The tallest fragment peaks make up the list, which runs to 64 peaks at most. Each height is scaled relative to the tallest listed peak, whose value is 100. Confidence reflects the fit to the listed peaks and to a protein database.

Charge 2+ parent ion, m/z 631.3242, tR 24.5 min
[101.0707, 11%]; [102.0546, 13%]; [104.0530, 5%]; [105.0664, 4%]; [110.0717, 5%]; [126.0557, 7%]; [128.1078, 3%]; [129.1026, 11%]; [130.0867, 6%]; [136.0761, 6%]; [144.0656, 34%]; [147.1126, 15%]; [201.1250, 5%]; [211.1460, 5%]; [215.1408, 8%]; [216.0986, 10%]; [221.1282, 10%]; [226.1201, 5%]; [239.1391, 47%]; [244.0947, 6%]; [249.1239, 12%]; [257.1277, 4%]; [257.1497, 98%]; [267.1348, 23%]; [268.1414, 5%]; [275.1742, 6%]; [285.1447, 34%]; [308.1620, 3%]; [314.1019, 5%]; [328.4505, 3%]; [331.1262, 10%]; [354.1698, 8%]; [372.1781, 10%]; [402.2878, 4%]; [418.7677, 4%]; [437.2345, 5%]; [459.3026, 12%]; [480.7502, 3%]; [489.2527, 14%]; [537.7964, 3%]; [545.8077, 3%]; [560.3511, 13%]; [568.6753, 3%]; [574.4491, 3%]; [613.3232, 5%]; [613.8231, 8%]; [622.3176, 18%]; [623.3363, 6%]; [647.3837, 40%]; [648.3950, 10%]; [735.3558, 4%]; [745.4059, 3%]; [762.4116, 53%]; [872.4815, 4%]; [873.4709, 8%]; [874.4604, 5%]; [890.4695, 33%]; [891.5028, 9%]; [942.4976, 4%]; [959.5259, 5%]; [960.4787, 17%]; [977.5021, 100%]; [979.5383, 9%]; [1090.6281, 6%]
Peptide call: (+42.01)-ELSQDSTGRVK (prob. 0.99)
Mods: acetylation on the N-terminus; Elemental formula: C51H88N16O21; Intensity explained: 70%; Cleavages seen: 7 of 10; Protein: Spermine synthase (SMS, P52788); Observed mass: 1260.634 Da; Residues the ladder does not order: E1-L2, G8-V10
Peak annotations: 101.0707 = Q immonium | 102.0546 = E immonium | 129.1026 = y1-H2O+ | 130.0867 = y1-NH3+ | 144.0656 = a1+ | 147.1126 = y1+ | 201.1250 = int LS | 216.0986 = int SQ | 244.0947 = int QD | 257.1497 = a2+ | 267.1348 = b2-H2O+ | 285.1447 = b2+ | 331.1262 = int SQD | 354.1698 = b3-H2O+ | 372.1781 = b3+ | 459.3026 = y4+ | 489.2527 = y9++ | 560.3511 = y5+ | 622.3176 = prec-H2O++ | 647.3837 = y6+ | 762.4116 = y7+ | 890.4695 = y8+ | 960.4787 = y9-NH3+ | 977.5021 = y9+

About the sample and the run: The sample analysed here came from Homo sapiens. Cleavage enzyme: trypsin. MS2 fragmentation method: HCD.